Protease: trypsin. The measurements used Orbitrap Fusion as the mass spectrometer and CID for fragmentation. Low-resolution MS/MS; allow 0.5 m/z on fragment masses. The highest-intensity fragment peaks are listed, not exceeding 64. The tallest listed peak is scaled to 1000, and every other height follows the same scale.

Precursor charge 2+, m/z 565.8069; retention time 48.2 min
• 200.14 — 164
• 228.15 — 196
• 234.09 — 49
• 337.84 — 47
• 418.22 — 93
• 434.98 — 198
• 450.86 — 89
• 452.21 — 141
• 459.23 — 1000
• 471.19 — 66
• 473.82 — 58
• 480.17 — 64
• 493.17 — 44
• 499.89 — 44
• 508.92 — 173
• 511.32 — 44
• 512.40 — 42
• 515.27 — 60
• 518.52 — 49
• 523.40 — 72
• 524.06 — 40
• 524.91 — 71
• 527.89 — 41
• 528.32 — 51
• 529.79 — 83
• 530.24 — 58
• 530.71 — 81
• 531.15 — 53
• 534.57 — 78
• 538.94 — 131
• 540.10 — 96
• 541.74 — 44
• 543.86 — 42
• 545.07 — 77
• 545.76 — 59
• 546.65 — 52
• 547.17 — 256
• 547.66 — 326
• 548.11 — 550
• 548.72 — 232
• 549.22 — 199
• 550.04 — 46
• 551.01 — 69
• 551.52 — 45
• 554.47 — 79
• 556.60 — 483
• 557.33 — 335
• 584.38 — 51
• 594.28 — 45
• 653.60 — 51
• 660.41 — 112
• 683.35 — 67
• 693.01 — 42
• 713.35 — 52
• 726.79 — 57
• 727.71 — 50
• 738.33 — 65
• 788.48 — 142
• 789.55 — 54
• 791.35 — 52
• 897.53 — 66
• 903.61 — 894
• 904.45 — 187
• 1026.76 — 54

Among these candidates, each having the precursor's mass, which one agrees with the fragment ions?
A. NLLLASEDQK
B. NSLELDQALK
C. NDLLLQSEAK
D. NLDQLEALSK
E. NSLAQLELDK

NLDQLEALSK, candidate D. Matched ions (b and y): 5 for A, 3 for B, 4 for C, 13 for D and 1 for E.

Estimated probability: 99%
Matched peaks:
200.14 a2
228.15 b2
234.09 y2
418.22 y4
452.21 y8++
471.19 b4
508.92 y9++
530.24 y5-NH3
547.66 y5
556.60 p-H2O++
584.38 b5
660.41 y6
713.35 b6
788.48 y7
789.55 y7 M+1
897.53 b8
903.61 y8
904.45 y8 M+1